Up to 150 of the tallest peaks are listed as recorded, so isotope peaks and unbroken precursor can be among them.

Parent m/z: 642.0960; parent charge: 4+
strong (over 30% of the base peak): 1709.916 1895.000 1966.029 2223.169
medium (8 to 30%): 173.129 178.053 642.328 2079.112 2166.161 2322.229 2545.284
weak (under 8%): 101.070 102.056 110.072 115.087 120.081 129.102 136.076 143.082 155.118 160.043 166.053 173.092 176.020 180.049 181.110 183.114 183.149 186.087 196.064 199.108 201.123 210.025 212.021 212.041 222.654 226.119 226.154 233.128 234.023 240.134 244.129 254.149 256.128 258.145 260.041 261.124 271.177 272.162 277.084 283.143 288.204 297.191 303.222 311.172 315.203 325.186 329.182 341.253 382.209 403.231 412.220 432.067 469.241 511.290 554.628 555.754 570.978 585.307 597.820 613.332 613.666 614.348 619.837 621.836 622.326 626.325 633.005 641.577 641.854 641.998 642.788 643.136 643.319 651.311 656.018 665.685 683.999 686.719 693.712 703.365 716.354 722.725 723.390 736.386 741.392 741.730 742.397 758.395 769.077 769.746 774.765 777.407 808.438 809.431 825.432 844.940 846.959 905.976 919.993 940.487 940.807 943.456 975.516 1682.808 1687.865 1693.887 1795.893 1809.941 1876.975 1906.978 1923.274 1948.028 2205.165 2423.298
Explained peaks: 101.070 immonium Q, 102.056 immonium E, 115.087 a2, 143.082 b2, 173.092 int AT, 173.129 int TV-CO, 183.114 int TV-H2O, 186.087 int GQ, 201.123 int TV, 222.654 y3 2+, 226.119 b3-H2O, 240.134 int TVG-H2O, 244.129 b3, 254.149 int ATV-H2O, 258.145 int TVG, 271.177 y2-NH3, 272.162 int ATV, 288.204 y2, 325.186 b4-H2O, 329.182 int ATVG, 382.209 b5-H2O, 469.241 b6-H2O, 613.332 y15 3+, 613.666 y15 3+ isotope, 621.836 y10 2+, 656.018 y17 3+, 693.712 y18 3+, 722.725 y19 3+, 741.392 y12-H2O 2+, 741.730 y20 3+, 774.765 y21 3+, 808.438 y22 3+, 846.959 y14-NH3 2+, 1709.916 y14, 1876.975 y16-H2O, 1895.000 y16, 1948.028 y17-H2O, 1966.029 y17, 2079.112 y18, 2166.161 y19, 2205.165 y20-H2O, 2223.169 y20, 2322.229 y21, 2423.298 y22
What it could be:
- AATVGSLAGQPLQERAQAWGERLR: 0.99
Mods: none
Formula: C110H181N37O34
Monoisotopic mass: 2564.3572 Da
Precursor error: -0.9 ppm
Explained intensity: 71%
Cleavages seen: 12 of 23
Protein: Apolipoprotein E (APOE, P02649)
Species: Homo sapiens

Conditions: Sample organism: Homo sapiens. Recorded for this sample: material: serum. Measurement was carried out with no protease digestion. Which instrument? Q Exactive.